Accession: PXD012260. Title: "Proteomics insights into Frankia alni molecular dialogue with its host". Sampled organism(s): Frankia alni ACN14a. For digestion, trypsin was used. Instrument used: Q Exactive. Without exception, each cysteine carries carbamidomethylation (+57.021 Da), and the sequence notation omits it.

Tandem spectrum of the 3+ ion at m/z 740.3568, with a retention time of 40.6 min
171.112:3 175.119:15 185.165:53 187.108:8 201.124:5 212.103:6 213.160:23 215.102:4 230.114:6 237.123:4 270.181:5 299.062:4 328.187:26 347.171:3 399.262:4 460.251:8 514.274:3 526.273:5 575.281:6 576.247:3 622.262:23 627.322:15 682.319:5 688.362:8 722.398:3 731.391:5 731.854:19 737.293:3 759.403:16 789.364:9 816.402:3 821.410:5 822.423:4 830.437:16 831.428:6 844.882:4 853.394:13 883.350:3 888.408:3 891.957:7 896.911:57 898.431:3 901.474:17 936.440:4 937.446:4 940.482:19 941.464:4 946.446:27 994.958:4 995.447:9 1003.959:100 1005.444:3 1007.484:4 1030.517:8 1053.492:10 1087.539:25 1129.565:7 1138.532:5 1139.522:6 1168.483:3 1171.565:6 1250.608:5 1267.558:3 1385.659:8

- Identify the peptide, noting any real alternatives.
  LVDVSQDVIVREEDCGTER
Certainty: 0.99

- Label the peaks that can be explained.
    1003.959 y17++
  896.911 y15++
  185.165 a2
  946.446 y16++
  328.187 b3
  213.160 b2
  622.262 y5
  731.854 y12++
  175.119 y1
  853.394 y14++
  1053.492 y18++
  789.364 y13++
  995.447 y17-NH3++
  187.108 internal-VS
  682.319 y11++
  937.446 y16-H2O++
  844.882 y14-NH3++
  994.958 y17-H2O++
  215.102 internal-VD
  737.293 y6
  576.247 y9++